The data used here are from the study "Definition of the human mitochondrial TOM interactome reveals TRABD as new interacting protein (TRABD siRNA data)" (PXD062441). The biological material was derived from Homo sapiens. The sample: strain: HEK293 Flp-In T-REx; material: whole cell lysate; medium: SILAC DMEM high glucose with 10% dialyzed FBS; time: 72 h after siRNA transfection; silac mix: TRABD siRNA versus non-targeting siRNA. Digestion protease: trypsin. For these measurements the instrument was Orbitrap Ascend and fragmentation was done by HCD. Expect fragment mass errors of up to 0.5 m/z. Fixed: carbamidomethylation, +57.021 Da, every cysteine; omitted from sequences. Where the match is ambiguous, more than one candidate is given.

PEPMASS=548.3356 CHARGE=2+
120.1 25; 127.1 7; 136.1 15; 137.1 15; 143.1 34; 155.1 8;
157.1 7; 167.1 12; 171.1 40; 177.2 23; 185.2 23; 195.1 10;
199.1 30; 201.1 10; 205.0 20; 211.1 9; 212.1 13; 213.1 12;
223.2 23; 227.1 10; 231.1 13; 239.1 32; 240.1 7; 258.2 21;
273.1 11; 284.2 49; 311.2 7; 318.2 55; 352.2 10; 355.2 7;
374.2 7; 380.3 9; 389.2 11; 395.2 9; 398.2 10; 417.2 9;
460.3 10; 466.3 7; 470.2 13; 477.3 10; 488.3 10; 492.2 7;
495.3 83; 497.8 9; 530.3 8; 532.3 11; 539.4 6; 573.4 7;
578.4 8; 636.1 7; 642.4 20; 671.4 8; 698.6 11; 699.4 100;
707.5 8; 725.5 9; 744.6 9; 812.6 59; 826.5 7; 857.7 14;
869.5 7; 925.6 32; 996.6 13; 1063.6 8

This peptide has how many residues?
Residues: 11.

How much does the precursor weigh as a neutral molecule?
It comes to 1094.657 Da, via (m/z − 1.00728) × 2.

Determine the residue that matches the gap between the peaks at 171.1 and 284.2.
A difference of 113.1 is observed; it matches leucine or isoleucine (L/I), residue mass 113.1.

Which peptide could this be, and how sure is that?
VALIGFPSVGK(+8) - high

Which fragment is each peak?
155.1	y1
212.1	y2
311.2	y3
398.2	y4
495.3	y5
642.4	y6
699.4	y7
812.6	y8
925.6	y9
996.6	y10
171.1	b2
284.2	b3
698.6	b7
137.1	y1-H2O
477.3	y5-H2O
143.1	a2
573.4	a6
380.3	y4-H2O or b4-NH3
539.4	precursor-H2O²⁺
120.1	imm. F